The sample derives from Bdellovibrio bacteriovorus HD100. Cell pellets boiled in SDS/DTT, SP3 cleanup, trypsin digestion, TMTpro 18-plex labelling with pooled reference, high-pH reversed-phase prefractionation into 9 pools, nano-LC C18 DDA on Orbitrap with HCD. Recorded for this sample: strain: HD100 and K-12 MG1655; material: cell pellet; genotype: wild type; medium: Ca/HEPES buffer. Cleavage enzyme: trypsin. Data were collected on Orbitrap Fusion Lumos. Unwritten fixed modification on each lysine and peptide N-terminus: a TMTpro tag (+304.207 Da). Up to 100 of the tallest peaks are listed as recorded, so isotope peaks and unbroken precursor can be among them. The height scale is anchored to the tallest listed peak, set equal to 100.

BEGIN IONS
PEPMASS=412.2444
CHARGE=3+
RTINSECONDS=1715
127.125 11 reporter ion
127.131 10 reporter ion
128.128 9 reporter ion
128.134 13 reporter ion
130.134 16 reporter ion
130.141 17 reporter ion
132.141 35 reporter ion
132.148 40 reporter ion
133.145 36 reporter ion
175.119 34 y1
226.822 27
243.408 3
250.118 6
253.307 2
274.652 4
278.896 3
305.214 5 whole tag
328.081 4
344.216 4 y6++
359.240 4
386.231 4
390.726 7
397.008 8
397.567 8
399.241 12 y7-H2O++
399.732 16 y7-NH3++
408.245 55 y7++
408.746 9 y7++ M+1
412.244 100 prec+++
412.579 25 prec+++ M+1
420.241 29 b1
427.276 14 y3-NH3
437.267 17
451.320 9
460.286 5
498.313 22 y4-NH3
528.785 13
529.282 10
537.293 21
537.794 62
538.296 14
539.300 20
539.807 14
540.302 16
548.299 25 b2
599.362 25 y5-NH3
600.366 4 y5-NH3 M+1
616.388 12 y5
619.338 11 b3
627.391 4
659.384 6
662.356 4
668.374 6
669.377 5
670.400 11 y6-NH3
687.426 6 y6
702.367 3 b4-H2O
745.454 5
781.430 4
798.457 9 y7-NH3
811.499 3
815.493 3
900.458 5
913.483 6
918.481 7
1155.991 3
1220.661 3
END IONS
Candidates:
  DQATALRR [0.99]
Mods: only the fixed ones
Molecular formula: C45[13C]7H92N16[15N]2O16
Bond coverage: 4 of 7
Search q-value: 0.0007
Protein: Lipoprotein (Bd1231, Q6MNL7)
Protein positions: 110-117
Protein's organism: Bdellovibrio bacteriovorus
Precursor neutral mass: 1233.711 Da
Order not shown by the fragments: T4-R7